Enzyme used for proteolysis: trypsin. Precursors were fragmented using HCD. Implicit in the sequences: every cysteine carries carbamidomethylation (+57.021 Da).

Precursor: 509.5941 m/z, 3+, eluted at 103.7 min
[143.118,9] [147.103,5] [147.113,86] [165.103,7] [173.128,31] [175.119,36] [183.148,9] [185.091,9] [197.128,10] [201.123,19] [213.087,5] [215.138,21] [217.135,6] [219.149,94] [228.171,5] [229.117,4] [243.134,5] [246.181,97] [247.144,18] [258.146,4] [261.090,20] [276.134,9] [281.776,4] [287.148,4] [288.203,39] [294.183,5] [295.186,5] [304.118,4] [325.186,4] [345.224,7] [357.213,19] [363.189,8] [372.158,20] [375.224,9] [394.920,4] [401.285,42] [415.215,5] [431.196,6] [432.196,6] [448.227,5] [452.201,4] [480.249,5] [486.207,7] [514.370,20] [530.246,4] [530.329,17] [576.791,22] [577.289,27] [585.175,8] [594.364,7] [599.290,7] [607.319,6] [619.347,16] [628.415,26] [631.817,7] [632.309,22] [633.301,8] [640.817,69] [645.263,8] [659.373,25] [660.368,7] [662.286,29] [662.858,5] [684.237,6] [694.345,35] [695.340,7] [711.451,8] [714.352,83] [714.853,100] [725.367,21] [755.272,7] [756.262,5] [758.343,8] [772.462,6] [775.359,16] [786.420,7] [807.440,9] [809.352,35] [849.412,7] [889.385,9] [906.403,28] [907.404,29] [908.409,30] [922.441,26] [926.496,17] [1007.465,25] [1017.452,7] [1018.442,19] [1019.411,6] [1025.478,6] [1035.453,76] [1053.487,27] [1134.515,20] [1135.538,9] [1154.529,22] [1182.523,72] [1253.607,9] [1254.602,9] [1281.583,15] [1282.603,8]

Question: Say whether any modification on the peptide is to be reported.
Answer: No reportable modification.

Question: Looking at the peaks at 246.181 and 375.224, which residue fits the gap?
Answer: A gap of 129.043 fits glutamate (E), residue mass 129.043.

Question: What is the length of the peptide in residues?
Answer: Residue count: 12.

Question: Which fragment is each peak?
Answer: y11^2+ 13C at 714.85; y2 at 246.18; a2 at 219.15; y1 at 147.11; y11^2+ at 714.35; y10^2+ at 640.82; y9^2+ 13C at 577.29; y10-NH3^2+ at 632.31; y9^2+ at 576.79; y3-H2O at 357.21; b2 at 247.14; y5 at 619.35; b10 at 1281.58; y3 at 375.22; y10-H2O^2+ at 631.82; y2-H2O at 228.17

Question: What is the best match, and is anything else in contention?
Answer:
1. VFQFRDDIMEVK (0.99)

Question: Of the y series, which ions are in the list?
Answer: y1, y2, y3, y5, y9, y10 and y11.